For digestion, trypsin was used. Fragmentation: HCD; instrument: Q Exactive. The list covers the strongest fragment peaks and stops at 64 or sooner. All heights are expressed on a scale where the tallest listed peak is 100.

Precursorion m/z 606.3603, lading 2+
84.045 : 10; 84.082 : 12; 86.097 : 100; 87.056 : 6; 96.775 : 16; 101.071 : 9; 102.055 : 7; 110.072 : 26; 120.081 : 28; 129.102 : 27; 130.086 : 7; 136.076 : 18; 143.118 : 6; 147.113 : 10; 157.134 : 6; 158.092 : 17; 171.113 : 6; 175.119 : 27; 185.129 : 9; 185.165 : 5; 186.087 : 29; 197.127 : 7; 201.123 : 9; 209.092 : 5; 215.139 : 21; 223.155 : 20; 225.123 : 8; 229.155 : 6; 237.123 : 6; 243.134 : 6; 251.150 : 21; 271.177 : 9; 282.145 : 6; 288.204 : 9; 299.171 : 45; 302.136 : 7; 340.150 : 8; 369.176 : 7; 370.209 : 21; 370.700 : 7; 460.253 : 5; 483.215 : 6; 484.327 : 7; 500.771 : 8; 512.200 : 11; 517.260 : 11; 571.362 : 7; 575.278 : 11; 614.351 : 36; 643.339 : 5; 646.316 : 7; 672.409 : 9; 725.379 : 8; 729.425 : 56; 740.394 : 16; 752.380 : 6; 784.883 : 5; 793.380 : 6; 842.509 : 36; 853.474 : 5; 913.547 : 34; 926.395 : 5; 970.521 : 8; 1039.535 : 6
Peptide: NALALGTSPLVR - 50%; alternatively NAIALGTSPIVR - 50%
Mass alone cannot separate the I and L versions.
Peaks accounted for, taking the likeliest candidate:
86.097 → Imm-L/I
87.056 → a1
143.118 → internal LG-CO
157.134 → internal AL-CO
158.092 → a2
171.113 → internal LG
175.119 → y1
185.129 → internal AL
186.087 → b2
271.177 → a3
282.145 → b3-NH3
299.171 → b3
370.209 → b4
484.327 → y4
571.362 → y5
672.409 → y6
729.425 → y7
842.509 → y8
913.547 → y9